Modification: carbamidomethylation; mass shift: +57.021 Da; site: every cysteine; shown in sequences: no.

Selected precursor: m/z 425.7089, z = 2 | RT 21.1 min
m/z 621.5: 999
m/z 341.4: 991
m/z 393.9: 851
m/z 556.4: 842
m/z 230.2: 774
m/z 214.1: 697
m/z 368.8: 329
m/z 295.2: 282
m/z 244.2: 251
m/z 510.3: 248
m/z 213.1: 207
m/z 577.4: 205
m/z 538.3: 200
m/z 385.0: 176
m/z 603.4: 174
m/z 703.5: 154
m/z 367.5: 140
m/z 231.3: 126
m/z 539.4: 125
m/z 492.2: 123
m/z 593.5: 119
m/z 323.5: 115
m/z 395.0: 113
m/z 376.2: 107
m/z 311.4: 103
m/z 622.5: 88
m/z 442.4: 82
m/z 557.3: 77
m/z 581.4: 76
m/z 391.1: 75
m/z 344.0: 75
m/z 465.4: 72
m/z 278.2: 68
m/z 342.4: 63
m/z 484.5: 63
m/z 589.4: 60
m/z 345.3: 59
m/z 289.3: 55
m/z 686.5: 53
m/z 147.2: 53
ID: FM(+15.99)NTPPK (confidence 99%)
Modified residues: oxidation on M2 | Monoisotopic mass: 849.4055 Da | Error: -2.6 ppm | Explained intensity: 35% | Protein match: Protein timeless (tim, P49021) | Protein positions: 861-867 | Precursor neutral mass: 849.403 Da
Fragment annotation: {"147.2": "y1+", "244.2": "y2+", "278.2": "b2-NH3+", "295.2": "b2+", "341.4": "y3+", "391.1": "b3-H2O+", "442.4": "y4+", "492.2": "b4-H2O+", "510.3": "b4+", "556.4": "y5+", "557.3": "y5+ isotope", "589.4": "b5-H2O+", "703.5": "y6+"}

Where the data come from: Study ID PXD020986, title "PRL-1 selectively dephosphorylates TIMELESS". The sample was taken from Drosophila melanogaster. The sample: strain: S2; material: cells, immunoprecipitated gel band. The protein sample was treated with trypsin for digestion. For these measurements the instrument was LTQ Orbitrap Elite and fragmentation was done by CID. The fragment scans are low resolution (about ±0.5 m/z).